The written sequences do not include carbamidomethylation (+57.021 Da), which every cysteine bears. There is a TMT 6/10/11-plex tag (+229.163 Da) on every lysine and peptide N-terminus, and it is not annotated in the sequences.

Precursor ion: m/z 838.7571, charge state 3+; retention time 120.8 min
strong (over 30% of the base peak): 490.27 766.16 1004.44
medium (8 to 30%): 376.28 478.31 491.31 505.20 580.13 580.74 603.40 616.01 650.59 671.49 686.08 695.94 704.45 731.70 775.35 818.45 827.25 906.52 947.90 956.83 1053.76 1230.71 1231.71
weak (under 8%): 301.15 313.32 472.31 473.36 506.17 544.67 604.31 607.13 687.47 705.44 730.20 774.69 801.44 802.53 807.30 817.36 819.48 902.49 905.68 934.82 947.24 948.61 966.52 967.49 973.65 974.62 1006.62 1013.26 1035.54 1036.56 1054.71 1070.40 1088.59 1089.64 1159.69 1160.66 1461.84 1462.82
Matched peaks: y1 +K = 376.28, y2 +N = 490.27, y3 +L = 603.40, y4 +T = 704.45, y6 +MM = 966.52, y7 +S = 1053.76, b3 +GFA = 505.20, b6 +PQA = 801.44, b7 +T = 902.49, b8 +A = 973.65, b9 +D = 1088.59, b10 +A = 1159.69, b10++ = 580.13, b11 +A = 1230.71, b11++ = 616.01, b12++ +C = 695.94, b13 +A = 1461.84, b13++ = 731.70, b14++ +S = 775.35, y2-H2O = 472.31, y2-NH3 = 473.36, y5-NH3 = 818.45, y7-H2O = 1035.54, b14-H2O++ = 766.16, b18-H2O++ = 1004.44, y16++ or b17++ = 956.83, y2 isotope = 491.31, b3 isotope = 506.17, y3 isotope = 604.31, y4 isotope = 705.44, b6 isotope = 802.53, y5-NH3 isotope = 819.48, y6 isotope = 967.49, y7 isotope = 1054.71, b10 isotope = 1160.66, b11 isotope = 1231.71
Candidates:
#1 GFAPQATADAACASMMTLNK (prob. 99%)
Monoisotopic mass: 2513.2482 Da | Mass error: +0.5 ppm | Bonds covered: 14 of 19 | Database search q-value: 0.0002 | Source protein: Selenide (PAPYR_6069, A0ABQ8UND8) | Protein positions: 228-247 | Precursor neutral mass: 2513.249 Da | Order not fixed by the main ion series: G1-A3, P4-A6

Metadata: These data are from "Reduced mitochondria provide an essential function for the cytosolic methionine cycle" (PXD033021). Sample origin: Paratrimastix pyriformis. Sample details: material: cells; tmt channels: differential centrifugation subcellular fractions (LOPIT). The protease here was trypsin. Precursors were fragmented using CID; instrument: Orbitrap Fusion. Low-resolution MS/MS; allow 0.5 m/z on fragment masses.